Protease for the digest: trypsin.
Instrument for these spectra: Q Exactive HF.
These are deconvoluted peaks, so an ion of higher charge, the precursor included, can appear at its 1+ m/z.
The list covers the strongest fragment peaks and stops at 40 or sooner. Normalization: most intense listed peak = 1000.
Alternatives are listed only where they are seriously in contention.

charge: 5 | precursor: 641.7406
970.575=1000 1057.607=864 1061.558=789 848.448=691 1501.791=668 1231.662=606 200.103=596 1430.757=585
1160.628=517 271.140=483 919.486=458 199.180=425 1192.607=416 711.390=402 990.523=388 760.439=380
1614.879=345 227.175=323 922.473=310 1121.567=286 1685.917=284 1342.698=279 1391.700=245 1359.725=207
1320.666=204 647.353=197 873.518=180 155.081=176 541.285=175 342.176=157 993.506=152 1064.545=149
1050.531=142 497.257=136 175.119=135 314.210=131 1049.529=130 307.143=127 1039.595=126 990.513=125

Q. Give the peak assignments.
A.
- 175.119: y1+
- 541.285: y4+
- 711.390: y6+
- 848.448: y7+
- 919.486: y8+
- 990.523: y9+
- 1061.558: y10+
- 1160.628: y11+
- 1231.662: y12+
- 1359.725: y13+
- 1430.757: y14+
- 1501.791: y15+
- 1614.879: y16+
- 1685.917: y17+
- 200.103: b3+
- 271.140: b4+
- 1050.531: b11+
- 1121.567: b12+
- 1192.607: b13+
- 1320.666: b14+
- 1391.700: b15+
- 1342.698: y13-NH3+
- 342.176: internal AAAQ

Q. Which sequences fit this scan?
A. GAAAQVQSHTVAAQAQALAAQAVAAAHAVQTHR (99%)

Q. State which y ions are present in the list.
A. y1, y4, y6, y7, y8, y9, y10, y11, y12, y13, y14, y15, y16 and y17.

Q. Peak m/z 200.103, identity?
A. m/z 200.103 is identified as b3+, representing the first 3 residues (GAA), charge 1+.